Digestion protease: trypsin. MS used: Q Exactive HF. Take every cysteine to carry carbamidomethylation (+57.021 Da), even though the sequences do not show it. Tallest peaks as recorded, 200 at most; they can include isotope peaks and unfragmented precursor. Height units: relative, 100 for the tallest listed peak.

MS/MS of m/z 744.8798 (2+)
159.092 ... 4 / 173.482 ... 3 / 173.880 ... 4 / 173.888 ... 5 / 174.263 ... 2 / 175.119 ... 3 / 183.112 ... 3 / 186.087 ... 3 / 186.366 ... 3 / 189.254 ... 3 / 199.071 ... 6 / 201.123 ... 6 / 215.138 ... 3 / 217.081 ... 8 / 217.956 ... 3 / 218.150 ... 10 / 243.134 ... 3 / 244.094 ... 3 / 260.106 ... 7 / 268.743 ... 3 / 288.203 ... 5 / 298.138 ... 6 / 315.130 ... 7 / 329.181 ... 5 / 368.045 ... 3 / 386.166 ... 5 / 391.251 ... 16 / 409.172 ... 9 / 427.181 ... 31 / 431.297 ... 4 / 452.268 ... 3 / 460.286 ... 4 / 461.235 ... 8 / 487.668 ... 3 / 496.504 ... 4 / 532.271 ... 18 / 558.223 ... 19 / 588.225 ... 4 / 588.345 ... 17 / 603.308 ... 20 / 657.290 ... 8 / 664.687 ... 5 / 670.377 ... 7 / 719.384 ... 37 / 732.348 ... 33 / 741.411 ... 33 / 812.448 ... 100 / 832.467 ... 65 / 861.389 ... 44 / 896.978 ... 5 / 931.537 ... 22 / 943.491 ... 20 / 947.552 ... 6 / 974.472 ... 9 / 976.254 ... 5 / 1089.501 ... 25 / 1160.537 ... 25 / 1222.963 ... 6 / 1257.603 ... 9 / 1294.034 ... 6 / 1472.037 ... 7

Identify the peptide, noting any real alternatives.
(-17.03)-QVSEMVLMQTALR [0.99]

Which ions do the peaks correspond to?
832.467: y7
719.384: y6
427.181: b4
931.537: y8
558.223: b5
588.345: y5
409.172: b4-H2O
657.290: b6
298.138: b3
288.203: y2
460.286: y4
175.119: y1
183.112: a2
Likely co-fragmented peptide: KLEADLAAMQADLEEAANEAK, 3+, precursor 744.36. Ions: y2 218.150, y4 461.235, y5 532.271, y6 603.308, b6 670.377, y7 732.348, b7 741.411, b8 812.448, y8 861.389, b9 943.491, y9 974.472, y10 1089.501, y11 1160.537